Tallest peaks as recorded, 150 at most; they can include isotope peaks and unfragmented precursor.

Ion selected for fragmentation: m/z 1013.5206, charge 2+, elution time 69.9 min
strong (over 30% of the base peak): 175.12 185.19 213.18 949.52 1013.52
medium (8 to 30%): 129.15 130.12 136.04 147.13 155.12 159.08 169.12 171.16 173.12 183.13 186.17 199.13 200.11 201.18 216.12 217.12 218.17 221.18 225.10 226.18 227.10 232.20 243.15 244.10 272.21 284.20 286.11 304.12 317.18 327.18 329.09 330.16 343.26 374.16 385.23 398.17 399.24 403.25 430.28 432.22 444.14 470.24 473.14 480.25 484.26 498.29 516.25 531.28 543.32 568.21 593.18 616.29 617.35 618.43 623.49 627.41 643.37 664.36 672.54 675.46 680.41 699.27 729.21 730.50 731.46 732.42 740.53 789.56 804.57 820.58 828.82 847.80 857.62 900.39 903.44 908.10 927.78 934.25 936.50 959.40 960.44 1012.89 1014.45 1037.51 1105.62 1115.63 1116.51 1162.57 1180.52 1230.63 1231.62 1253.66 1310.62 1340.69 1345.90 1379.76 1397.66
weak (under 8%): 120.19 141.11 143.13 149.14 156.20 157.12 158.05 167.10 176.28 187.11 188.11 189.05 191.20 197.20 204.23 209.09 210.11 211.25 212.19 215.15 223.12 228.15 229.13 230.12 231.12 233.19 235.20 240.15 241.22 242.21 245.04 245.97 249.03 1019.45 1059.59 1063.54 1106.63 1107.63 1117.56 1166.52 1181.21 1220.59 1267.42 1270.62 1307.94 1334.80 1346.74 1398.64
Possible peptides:
  VITDSIGSSETGFGGTSIVAK - 0.99
Mods: none; Elemental formula: C87H144N22O33; Precursor mass error: +0.0 ppm; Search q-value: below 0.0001; Protein: Medium/long-chain-fatty-acid--CoA/3-oxocholest-4-en-26-oate--CoA ligase (fadD19, A0R4Q2); Precursor neutral mass: 2025.027 Da; Order not fixed by the main ion series: V1-I2, T3-S5, G12-F13, T16-S17
Marked peaks: y1 = 147.13, y2 = 218.17, y3 = 317.18, y4 = 430.28, y6 = 618.43, y7 = 675.46, y8 = 732.42, y10 = 936.50, y11 = 1037.51, y12 = 1166.52, y13 = 1253.66, y13²⁺ = 627.41, y14 = 1340.69, y15 = 1397.66, y15²⁺ = 699.27, b2 = 213.18, b5 = 516.25, y1-H2O = 129.15, b5-H2O = 498.29, a2 = 185.19, a3 = 286.11, imm. F = 120.19, y15+i = 1398.64

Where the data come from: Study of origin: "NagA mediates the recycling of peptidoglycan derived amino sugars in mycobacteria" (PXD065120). Organism(s): Mycolicibacterium smegmatis. The sample: material: whole cells; medium: Middlebrook 7H9; time: mid-exponential phase (OD600 0.8); genotype: nagA deletion mutant. Protease used: trypsin. The experiment used Orbitrap Fusion as its mass spectrometer. The fragment scans are low resolution (about ±0.5 m/z).